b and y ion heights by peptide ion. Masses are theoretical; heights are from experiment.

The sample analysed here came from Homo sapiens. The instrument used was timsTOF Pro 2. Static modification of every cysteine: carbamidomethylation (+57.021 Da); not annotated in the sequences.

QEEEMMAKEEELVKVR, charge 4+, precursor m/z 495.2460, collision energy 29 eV
251.179 ... 22 "y4^2"
274.187 ... 40 "y2"
402.282 ... 51 "y3"
436.764 ... 38 "y7^2"
489.207 ... 24 "b8^2"
501.351 ... 39 "y4"
565.332 ... 100 "y9^2"
600.851 ... 46 "y10^2"
614.435 ... 29 "y5"
743.477 ... 11 "y6"
872.520 ... 63 "y7"
1001.563 ... 13 "y8"
1200.695 ... 10 "y10"

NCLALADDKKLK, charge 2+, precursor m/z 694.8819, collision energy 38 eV
260.197 ... 18 "y2"
275.081 ... 44 "b2"
388.165 ... 42 "b3"
388.292 ... 49 "y3"
459.202 ... 100 "b4"
516.387 ... 69 "y4"
572.286 ... 8 "b5"
631.414 ... 38 "y5"
746.441 ... 18 "y6"
817.478 ... 57 "y7"
873.377 ... 7 "b8"
930.562 ... 18 "y8"
1001.472 ... 38 "b9"
1001.599 ... 51 "y9"
1114.683 ... 34 "y10"
1129.567 ... 39 "b10"
1242.651 ... 14 "b11"

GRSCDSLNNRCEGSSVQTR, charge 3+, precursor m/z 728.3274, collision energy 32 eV
512.230 ... 76 "y9^2"
576.219 ... 33 "b5"
725.302 ... 49 "b12^2"
734.379 ... 100 "y7"
804.381 ... 76 "y14^2"
890.378 ... 63 "b8"
1004.421 ... 67 "b9"
1004.932 ... 54 "b18^2"

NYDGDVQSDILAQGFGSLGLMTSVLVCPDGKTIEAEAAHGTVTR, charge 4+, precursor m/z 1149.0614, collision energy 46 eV
335.685 ... 58 "y6^2"
406.722 ... 52 "y8^2"
506.762 ... 32 "y10^2"
533.304 ... 46 "y5"
565.189 ... 55 "b5"
664.257 ... 30 "b6"
670.363 ... 29 "y6"
742.397 ... 56 "y14^2"
941.480 ... 35 "y9"
956.963 ... 76 "y18^2"
1006.497 ... 100 "y19^2"
1063.039 ... 59 "y20^2"
1107.459 ... 15 "b10"
1141.560 ... 14 "y11"
1156.089 ... 55 "y22^2"
1206.613 ... 50 "y23^2"
1220.543 ... 61 "b11"
1272.133 ... 45 "y24^2"
1291.580 ... 27 "b12"
1355.691 ... 12 "y13"
1413.728 ... 14 "y27^2"
1476.660 ... 29 "b14"
1485.755 ... 32 "y29^2"
1587.800 ... 15 "y31^2"
1623.729 ... 31 "b15"

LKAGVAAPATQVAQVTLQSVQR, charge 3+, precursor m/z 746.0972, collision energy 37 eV
245.143 ... 54 "y4^2"
303.178 ... 42 "y2"
313.223 ... 11 "b3"
354.724 ... 38 "b8^2"
365.714 ... 57 "y6^2"
370.245 ... 25 "b4"
390.242 ... 100 "b9^2"
402.246 ... 36 "y3"
440.766 ... 44 "b10^2"
489.278 ... 58 "y4"
504.795 ... 51 "b11^2"
540.350 ... 45 "b6"
554.330 ... 34 "b12^2"
589.848 ... 20 "b13^2"
611.388 ... 86 "b7"
617.337 ... 44 "y5"
653.878 ... 63 "b14^2"
678.883 ... 44 "y12^2"
730.421 ... 30 "y6"
779.477 ... 34 "b9"
813.452 ... 59 "y15^2"
831.468 ... 88 "y7"
930.537 ... 22 "y8"
1008.584 ... 47 "b11"
1058.595 ... 45 "y9"
1107.652 ... 20 "b12"
1129.632 ... 66 "y10"
1178.689 ... 50 "b13"
1228.701 ... 25 "y11"
1306.748 ... 38 "b14"
1356.759 ... 20 "y12"
1625.897 ... 32 "y15"

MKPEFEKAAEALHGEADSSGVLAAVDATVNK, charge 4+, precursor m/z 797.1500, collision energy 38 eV
260.143 ... 30 "b2"
261.156 ... 26 "y2"
360.224 ... 64 "y3"
461.272 ... 55 "y4"
532.309 ... 28 "y5"
581.284 ... 74 "b10^2"
647.336 ... 55 "y6"
746.404 ... 17 "y7"
817.441 ... 14 "y8"
888.479 ... 26 "y9"
927.938 ... 42 "b17^2"
971.454 ... 53 "b18^2"
1001.563 ... 57 "y10"
1043.481 ... 93 "b20^2"
1093.015 ... 100 "b21^2"
1149.557 ... 13 "b22^2"
1185.076 ... 37 "b23^2"
1220.594 ... 30 "b24^2"
1345.682 ... 14 "b12"

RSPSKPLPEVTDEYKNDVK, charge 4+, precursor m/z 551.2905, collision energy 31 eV
246.181 ... 47 "y2"
327.190 ... 47 "b6^2"
361.208 ... 58 "y3"
383.732 ... 19 "b7^2"
428.225 ... 32 "b4"
475.251 ... 23 "y4"
496.780 ... 21 "b9^2"
546.314 ... 42 "b10^2"
556.267 ... 49 "y9^2"
556.320 ... 100 "b5"
653.373 ... 40 "b6"
654.351 ... 19 "b12^2"
718.873 ... 100 "b13^2"
766.409 ... 42 "y6"
766.457 ... 40 "b7"
800.404 ... 43 "b14^2"
992.552 ... 19 "b9"
1091.621 ... 43 "b10"
1111.527 ... 45 "y9"

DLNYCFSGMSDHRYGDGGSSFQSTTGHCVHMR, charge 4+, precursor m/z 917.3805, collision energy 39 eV
343.161 ... 100 "b3"
506.225 ... 38 "b4"
549.750 ... 78 "y9^2"
593.266 ... 40 "y10^2"
702.317 ... 65 "y5"
839.376 ... 58 "y6"
902.364 ... 18 "b15^2"
997.445 ... 93 "y8"
1414.569 ... 92 "b26^2"

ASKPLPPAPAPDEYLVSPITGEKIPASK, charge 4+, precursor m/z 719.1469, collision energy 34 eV
297.684 ... 63 "b6^2"
346.211 ... 13 "b7^2"
402.235 ... 87 "y4"
497.308 ... 49 "b5"
514.300 ... 100 "b11^2"
570.835 ... 68 "y11^2"
594.361 ... 30 "b6"
614.351 ... 77 "y12^2"
762.451 ... 47 "b8"
772.456 ... 38 "y7"
801.959 ... 28 "y15^2"
867.459 ... 32 "b17^2"
930.525 ... 49 "y9"
972.520 ... 51 "y18^2"
972.527 ... 31 "b19^2"
1008.038 ... 14 "y19^2"
1140.662 ... 14 "y11"
1227.694 ... 25 "y12"

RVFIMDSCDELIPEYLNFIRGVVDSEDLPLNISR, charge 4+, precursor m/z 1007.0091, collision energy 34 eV
262.151 ... 55 "y2"
350.211 ... 92 "y6^2"
375.235 ... 42 "y3"
403.245 ... 35 "b3"
406.753 ... 58 "y7^2"
489.278 ... 39 "y4"
516.329 ... 38 "b4"
562.747 ... 60 "b9^2"
572.304 ... 22 "y10^2"
627.268 ... 72 "b10^2"
647.370 ... 25 "b5"
679.352 ... 54 "y12^2"
683.810 ... 68 "b11^2"
699.415 ... 100 "y6"
740.352 ... 78 "b12^2"
762.397 ... 24 "b6"
812.499 ... 10 "y7"
835.447 ... 44 "y15^2"
891.989 ... 48 "y16^2"
927.526 ... 49 "y8"
934.932 ... 57 "b15^2"
965.523 ... 24 "y17^2"
991.474 ... 60 "b16^2"
1009.459 ... 32 "b8"
1048.495 ... 48 "b17^2"
1056.568 ... 42 "y9"
1122.029 ... 55 "b18^2"
1124.486 ... 48 "b9"
1143.600 ... 25 "y10"
1160.618 ... 12 "y20^2"
1253.529 ... 22 "b10"
1256.622 ... 11 "b20^2"
1258.627 ... 10 "y11"
1273.666 ... 53 "y22^2"
1330.208 ... 12 "y23^2"
1334.667 ... 62 "b22^2"
1357.696 ... 11 "y12"
1366.613 ... 22 "b11"
1384.201 ... 43 "b23^2"
1441.714 ... 40 "b24^2"
1479.697 ... 33 "b12"
1663.807 ... 22 "b28^2"